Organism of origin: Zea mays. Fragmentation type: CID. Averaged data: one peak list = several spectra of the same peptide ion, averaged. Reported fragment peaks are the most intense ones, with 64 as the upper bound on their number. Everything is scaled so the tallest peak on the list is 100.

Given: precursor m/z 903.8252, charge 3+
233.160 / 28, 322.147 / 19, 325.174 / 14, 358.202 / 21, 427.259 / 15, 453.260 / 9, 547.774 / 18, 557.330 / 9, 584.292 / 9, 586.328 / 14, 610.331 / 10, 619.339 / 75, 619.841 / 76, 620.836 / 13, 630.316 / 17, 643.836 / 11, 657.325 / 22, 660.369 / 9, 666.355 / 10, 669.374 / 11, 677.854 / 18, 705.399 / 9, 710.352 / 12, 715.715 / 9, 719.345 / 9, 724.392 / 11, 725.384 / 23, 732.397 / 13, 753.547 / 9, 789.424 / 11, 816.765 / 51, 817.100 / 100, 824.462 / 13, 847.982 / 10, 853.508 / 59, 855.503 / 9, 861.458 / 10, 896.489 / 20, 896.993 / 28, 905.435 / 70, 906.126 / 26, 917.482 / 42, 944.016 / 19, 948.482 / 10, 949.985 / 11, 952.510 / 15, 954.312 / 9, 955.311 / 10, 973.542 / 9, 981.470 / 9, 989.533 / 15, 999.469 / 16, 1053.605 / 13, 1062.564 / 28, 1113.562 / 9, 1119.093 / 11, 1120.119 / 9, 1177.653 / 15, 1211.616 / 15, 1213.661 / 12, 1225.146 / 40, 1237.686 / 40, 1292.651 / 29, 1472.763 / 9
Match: LFPN[Deamidated]LFGQPSASLVPSAEPAATRPLK
Posterior probability: 0.75
Not ruled out: LFPNLFGQ[Deamidated]PSASLVPSAEPAATRPLK [0.15]
These differ only in where the modification sits.
Assigned peaks under the best match: 233.16 (a2), 358.20 (b3), 427.26 (y8^2), 586.33 (b5), 610.33 (y12-18^2), 619.34 (y12^2), 619.84 (y12^2 M+1), 660.37 (y13-17^2), 817.10 (y24^3), 847.98 (y17^2), 853.51 (y8), 896.49 (y18^2), 896.99 (y18^2 M+1), 1053.61 (y10), 1062.56 (y21^2), 1119.09 (y22^2), 1225.15 (y24^2), 1237.69 (y12), 1472.76 (b14)